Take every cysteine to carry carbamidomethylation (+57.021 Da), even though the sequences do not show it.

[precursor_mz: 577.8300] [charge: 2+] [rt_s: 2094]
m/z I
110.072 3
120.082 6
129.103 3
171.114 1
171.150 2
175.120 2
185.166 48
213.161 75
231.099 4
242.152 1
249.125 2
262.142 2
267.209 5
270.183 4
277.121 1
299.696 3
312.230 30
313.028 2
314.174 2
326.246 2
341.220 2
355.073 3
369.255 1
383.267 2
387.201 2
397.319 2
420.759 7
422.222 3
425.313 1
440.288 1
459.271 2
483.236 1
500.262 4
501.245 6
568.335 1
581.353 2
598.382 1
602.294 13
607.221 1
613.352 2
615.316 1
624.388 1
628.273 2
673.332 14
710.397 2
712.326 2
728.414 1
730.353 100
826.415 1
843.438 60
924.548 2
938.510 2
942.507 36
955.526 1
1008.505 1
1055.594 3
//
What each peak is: 231.099 y2 | 387.201 y3 | 501.245 y4 | 602.294 y5 | 673.332 y6 | 730.353 y7 | 843.438 y8 | 422.222 y8++ | 942.507 y9 | 1055.594 y10 | 213.161 b2 | 312.230 b3 | 425.313 b4 | 483.236 y4-H2O | 826.415 y8-NH3 | 185.166 a2 | 397.319 a4 | 171.114 IG internal | 242.152 IGA internal | 270.183 VIG internal | 326.246 LVI internal | 341.220 VIGA internal | 383.267 LVIG internal
Possible peptides:
- VLVIGATNRPD | 0.90
PTMs: none; Chemical formula: C50H87N15O16; Theoretical neutral mass: 1153.6455 Da; Intensity explained: 85%; Bond coverage: 9 of 10; Protein: Nuclear valosin-containing protein-like (NVL, O15381); Location: 404-414; Species: Homo sapiens; Order not fixed by the main ion series: P10-D11

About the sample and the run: The sample material stems from Homo sapiens. The data were collected using HCD fragmentation.